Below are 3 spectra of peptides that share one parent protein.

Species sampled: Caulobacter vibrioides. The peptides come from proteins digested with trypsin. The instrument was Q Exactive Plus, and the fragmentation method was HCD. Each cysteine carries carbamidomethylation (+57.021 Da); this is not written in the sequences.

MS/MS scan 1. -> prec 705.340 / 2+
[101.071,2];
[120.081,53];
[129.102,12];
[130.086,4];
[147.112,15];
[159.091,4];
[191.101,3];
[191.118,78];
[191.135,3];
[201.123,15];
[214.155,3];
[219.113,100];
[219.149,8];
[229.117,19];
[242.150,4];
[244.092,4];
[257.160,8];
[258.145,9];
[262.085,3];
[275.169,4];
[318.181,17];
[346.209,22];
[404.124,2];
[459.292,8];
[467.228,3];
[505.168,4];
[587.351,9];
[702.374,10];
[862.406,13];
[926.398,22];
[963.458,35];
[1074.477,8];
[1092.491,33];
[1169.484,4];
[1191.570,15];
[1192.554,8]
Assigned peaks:
147.11	y1 +K
275.17	y2 +Q
346.21	y3 +A
459.29	y4 +L
587.35	y5 +Q
702.37	y6 +D
862.41	y7 +C
963.46	y8 +T
1092.49	y9 +E
1191.57	y10 +V
219.11	b2 +AF
318.18	b3 +V
129.10	y1-H2O
130.09	y1-NH3
257.16	y2-H2O
258.15	y2-NH3
1074.48	y9-H2O
191.12	a2
201.12	int. VE-CO
214.16	int. QL-CO
229.12	int. VE
242.15	int. QL
244.09	int. DQ
262.09	int. TC
404.12	int. CDQ
505.17	int. TCDQ
101.07	Q immonium
120.08	F immonium
Matches:
  AFVETCDQLAQK [99%]

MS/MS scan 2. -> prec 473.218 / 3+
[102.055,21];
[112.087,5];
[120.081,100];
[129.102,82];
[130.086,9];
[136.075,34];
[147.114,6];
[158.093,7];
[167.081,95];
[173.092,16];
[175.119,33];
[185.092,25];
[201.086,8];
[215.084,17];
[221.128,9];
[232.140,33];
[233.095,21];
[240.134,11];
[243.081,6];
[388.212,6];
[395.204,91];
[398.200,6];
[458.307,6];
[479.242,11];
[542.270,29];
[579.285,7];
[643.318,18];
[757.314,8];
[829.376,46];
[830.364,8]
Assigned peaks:
175.12	y1 +R
232.14	y2 +G
395.20	y3 +Y
542.27	y4 +F
643.32	y5 +T
829.38	y7 +GE
479.24	y8++ +K
579.29	y10++ +AE
158.09	y1-NH3
243.08	b2-H2O
757.31	b7-H2O
102.06	a1
233.10	a2
173.09	int. AE-CO
201.09	int. AE
112.09	R-NH3 immonium
120.08	F immonium
136.08	Y immonium
Matches:
  EMAEKGETFYGR [99%]

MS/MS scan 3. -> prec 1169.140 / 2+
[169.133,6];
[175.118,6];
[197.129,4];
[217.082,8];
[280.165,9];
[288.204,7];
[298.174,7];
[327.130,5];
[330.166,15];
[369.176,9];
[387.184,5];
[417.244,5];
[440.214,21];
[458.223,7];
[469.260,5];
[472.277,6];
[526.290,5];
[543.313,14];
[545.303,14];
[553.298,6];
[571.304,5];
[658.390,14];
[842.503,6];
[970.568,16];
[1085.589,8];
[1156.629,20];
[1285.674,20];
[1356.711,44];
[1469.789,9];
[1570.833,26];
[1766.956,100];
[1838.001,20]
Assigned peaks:
175.12	y1 +R
288.20	y2 +I
417.24	y3 +E
545.30	y4 +Q
658.39	y5 +I
842.50	y7 +AL
970.57	y8 +Q
1085.59	y9 +D
1156.63	y10 +A
1285.67	y11 +E
1356.71	y12 +A
1469.79	y13 +I
1570.83	y14 +T
1766.96	y16 +PV
1838.00	y17 +A
387.18	b4
571.30	b6 +LA
369.18	b4-H2O
553.30	b6-H2O
543.31	a6
169.13	int. PV-CO
197.13	int. PV
217.08	int. SE
280.17	int. PVT-H2O
298.17	int. PVT
330.17	int. LSE
Matches:
  GLSELAPVTIAEADQALIQEIR [99%]

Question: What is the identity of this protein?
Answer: Multifunctional fatty acid oxidation complex subunit alpha FadJ (CCNA_00074, A0A0H3C4F3).

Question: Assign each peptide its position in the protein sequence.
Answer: GLSELAPVTIAEADQALIQEIR (614-635), AFVETCDQLAQK (689-700), EMAEKGETFYGR (713-724).

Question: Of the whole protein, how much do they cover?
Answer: 46/733 residues (6%).